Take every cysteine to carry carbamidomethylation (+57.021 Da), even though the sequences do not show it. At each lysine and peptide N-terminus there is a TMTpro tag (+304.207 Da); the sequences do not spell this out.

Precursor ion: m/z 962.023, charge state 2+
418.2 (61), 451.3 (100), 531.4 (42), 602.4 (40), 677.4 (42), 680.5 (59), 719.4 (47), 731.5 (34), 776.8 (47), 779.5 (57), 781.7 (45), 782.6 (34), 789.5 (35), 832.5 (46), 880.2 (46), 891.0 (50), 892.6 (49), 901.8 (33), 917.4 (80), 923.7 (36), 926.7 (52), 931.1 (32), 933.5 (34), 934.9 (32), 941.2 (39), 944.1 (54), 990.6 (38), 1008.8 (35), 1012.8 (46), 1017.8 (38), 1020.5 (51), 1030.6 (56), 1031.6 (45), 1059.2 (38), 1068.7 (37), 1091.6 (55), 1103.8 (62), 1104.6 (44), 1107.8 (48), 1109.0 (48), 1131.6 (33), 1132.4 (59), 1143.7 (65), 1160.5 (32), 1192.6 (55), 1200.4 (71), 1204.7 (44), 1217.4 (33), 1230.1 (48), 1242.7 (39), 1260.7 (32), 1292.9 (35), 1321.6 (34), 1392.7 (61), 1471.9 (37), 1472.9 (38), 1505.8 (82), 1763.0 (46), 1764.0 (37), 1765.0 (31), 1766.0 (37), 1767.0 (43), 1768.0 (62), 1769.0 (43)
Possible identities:
- LLAETAGMIGVQEMR	99%
Chemical formula: C76[13C]7H144N20[15N]2O25S2
Monoisotopic mass: 1922.0290 Da
Explained intensity: 22%
Bonds covered: 6 of 14
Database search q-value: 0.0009
Species: Homo sapiens
Observed mass: 1922.031 Da
Residues the ladder does not order: T5-A6, G7-I9, G10-R15
Marked peaks: 719.4 y6, 1020.5 y9, 1192.6 y11, 1321.6 y12, 1392.7 y13, 1505.8 y14, 418.2 b1, 531.4 b2, 602.4 b3, 731.5 b4, 1204.7 b9, 832.5 b5 or y7, 1091.6 y10 or b8

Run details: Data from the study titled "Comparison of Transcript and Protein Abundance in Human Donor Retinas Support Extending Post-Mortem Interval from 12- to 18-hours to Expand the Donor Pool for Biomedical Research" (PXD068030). The sample was taken from Homo sapiens. Experimental condition: material: retina (macular punch inferior to fovea); mixed in multiplex: post-mortem interval 12 h and 18 h, 7 donors; fraction: high pH fraction 29% acetonitrile. The protease used was trypsin. MS instrument: Orbitrap Eclipse | fragmentation: CID. Fragment m/z values are accurate only to about 0.5.